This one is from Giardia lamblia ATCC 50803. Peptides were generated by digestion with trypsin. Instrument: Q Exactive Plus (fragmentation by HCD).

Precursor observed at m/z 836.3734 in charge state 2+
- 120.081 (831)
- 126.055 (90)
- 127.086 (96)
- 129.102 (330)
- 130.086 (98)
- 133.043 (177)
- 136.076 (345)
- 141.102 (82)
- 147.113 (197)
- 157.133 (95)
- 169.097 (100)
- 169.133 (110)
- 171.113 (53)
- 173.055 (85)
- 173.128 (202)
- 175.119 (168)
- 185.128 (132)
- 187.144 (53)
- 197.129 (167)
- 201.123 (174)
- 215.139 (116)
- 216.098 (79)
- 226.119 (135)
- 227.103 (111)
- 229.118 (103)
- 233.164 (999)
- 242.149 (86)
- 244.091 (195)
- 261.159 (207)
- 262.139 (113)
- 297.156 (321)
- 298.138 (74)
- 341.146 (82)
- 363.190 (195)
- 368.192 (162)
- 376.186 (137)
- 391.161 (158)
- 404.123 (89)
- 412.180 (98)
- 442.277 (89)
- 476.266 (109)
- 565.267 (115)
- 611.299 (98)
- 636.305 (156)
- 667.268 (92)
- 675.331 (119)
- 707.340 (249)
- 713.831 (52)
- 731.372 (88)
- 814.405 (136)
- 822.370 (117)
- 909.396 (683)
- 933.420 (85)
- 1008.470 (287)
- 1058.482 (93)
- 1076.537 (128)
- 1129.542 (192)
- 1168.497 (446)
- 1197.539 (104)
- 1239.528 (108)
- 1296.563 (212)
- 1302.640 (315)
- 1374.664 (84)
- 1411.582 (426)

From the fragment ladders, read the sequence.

The neutral mass is 1670.732 Da for the 2+ precursor at m/z 836.3734.

Take water plus a proton (19.018) as the start and read the y series from the C-terminus:
y1 147.113: +128.095 = K
y2 262.139: +115.026 = D
y3 363.190: +101.051 = T
y4 476.266: +113.076 = L/I
y5 636.305: +160.039 = C(+57.02)
y6 707.340: +71.035 = A
y7 822.370: +115.030 = D
y8 909.396: +87.026 = S
y9 1008.470: +99.074 = V
y10 1168.497: +160.027 = C(+57.02)
y11 1239.528: +71.031 = A
y12 1296.563: +57.035 = G
y13 1411.582: +115.019 = a gap consistent with D
Delta mass, final y ion to intact peptide (MH+): 260.16 = a gap consistent with F + L/I

From a start of one proton (1.007), the b ions read from the N-terminal end:
b2 261.159: +260.152 = a gap consistent with F + L/I
b3 376.186: +115.027 = a gap consistent with D

That gives [gap 260.152][gap 115.027]GAC(cam)VSDAC(cam)LTDK; these steps do not settle the rest. Read L as L or I.

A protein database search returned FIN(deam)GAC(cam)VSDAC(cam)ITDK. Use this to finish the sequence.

260.152 Da is FI, whose residues add up to 260.152.
115.027 Da is N(deam), whose residues add up to 115.027.
The whole peptide comes to 1670.728 Da, against 1670.732 measured.

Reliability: confident
Fragment matches:
120.081	Imm-F
129.102	y1-H2O
130.086	y1-NH3
133.043	Imm-C(cam)
147.113	y1
173.055	int(N(deam)G)
187.144	int(IT-CO)
197.129	int(IT-H2O)
201.123	int(IN(deam)-CO)
215.139	int(IT)
229.118	int(IN(deam))
233.164	a2
244.091	int(N(deam)GA)
261.159	b2
262.139	y2
363.190	y3
376.186	b3
404.123	int(N(deam)GAC(cam))
476.266	y4
636.305	y5
707.340	y6
822.370	y7
909.396	y8
1008.470	y9
1168.497	y10
1239.528	y11
1296.563	y12
1411.582	y13